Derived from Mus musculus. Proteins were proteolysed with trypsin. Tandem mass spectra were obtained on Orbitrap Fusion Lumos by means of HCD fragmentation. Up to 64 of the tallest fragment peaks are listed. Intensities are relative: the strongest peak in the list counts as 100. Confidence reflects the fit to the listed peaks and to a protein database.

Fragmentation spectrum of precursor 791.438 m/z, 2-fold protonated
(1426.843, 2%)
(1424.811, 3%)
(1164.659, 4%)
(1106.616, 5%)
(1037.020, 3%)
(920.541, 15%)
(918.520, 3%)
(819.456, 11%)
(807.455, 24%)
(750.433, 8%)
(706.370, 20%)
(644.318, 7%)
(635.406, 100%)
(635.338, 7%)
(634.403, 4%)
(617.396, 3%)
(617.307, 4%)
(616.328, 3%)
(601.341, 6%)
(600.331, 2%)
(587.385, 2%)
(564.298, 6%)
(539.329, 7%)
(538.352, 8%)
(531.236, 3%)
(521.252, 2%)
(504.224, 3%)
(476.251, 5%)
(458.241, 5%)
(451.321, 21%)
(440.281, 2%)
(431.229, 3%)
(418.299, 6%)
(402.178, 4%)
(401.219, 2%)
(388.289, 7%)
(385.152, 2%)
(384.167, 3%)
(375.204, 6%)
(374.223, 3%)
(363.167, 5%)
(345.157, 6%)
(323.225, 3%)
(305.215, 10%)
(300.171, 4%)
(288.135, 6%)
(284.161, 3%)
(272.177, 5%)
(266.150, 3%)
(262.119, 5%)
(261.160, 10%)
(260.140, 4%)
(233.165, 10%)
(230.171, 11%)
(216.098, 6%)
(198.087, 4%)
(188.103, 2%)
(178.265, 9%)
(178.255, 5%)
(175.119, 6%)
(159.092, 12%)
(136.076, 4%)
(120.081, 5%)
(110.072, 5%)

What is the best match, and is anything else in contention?
IFNTWLGDPSK[TMTpro] (near certain)

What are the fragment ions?
| m/z | ion |
|---|---|
| 120.081 | F immonium |
| 159.092 | W immonium |
| 188.103 | NT-CO internal |
| 198.087 | NT-H2O internal |
| 216.098 | NT internal |
| 233.165 | a2 |
| 260.140 | TW-CO internal |
| 261.160 | b2 |
| 262.119 | FN internal |
| 272.177 | WL-CO internal |
| 288.135 | TW internal |
| 300.171 | WL internal |
| 305.215 | whole tag |
| 345.157 | FNT-H2O internal |
| 363.167 | FNT internal |
| 375.204 | b3 |
| 384.167 | NTW-H2O internal |
| 401.219 | TWL internal |
| 402.178 | NTW internal |
| 451.321 | y1 |
| 458.241 | b4-H2O |
| 476.251 | b4 |
| 538.352 | y2 |
| 617.396 | y3-H2O |
| 635.406 | y3 |
| 644.318 | b5-H2O |
| 750.433 | y4 |
| 807.455 | y5 |
| 920.541 | y6 |
| 1106.616 | y7 |

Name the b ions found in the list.
b2, b3 and b4.

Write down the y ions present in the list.
y1, y2, y3, y4, y5, y6 and y7.